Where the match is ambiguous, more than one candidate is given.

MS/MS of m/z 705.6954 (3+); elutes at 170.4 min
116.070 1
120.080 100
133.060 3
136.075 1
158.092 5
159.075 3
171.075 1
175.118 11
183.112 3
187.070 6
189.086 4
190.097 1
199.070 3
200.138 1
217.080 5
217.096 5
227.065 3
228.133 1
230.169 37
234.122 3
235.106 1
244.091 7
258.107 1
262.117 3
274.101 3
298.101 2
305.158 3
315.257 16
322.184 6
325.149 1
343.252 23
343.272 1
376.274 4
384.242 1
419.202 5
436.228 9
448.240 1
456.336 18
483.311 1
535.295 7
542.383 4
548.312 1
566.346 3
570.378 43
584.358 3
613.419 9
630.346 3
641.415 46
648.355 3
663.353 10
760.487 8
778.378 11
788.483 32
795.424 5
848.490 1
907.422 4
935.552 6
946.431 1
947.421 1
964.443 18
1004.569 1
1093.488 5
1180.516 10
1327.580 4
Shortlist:
1. [TMT6plex]-IINAFFSEGEDQVNFR, 99%
Monoisotopic mass: 2114.0636 Da; Error: +0.4 ppm; Explained intensity: 92%
Fragment matches: y1 at 175.118, y2 at 322.184, y3 at 436.228, y4 at 535.295, y5 at 663.353, y6 at 778.378, y7 at 907.422, y8 at 964.443, y9 at 1093.488, y10 at 1180.516, y11 at 1327.580, b1 at 343.252, b2 at 456.336, b3 at 570.378, b4 at 641.415, b5 at 788.483, b6 at 935.552, y1-NH3 at 158.092, y2-NH3 at 305.158, y3-NH3 at 419.202, y8-H2O at 946.431, y8-NH3 at 947.421, b7-H2O at 1004.569, a1 at 315.257, a3 at 542.383, a4 at 613.419, a5 at 760.487, internal EG-CO at 159.075, internal EG at 187.070, internal SE-CO at 189.086, internal SE-H2O at 199.070, internal IN-CO at 200.138, internal SE at 217.080, internal FS-H2O at 217.096, internal IN at 228.133, internal NF-CO at 234.122, internal FS at 235.106, internal DQ at 244.091, internal NF at 262.117, internal SEG at 274.101, immonium F at 120.080, intact tag at 230.169

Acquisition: The study covers Mus musculus and Rattus norvegicus. The digest was prepared with trypsin. Mass spectrometer: Q Exactive HF.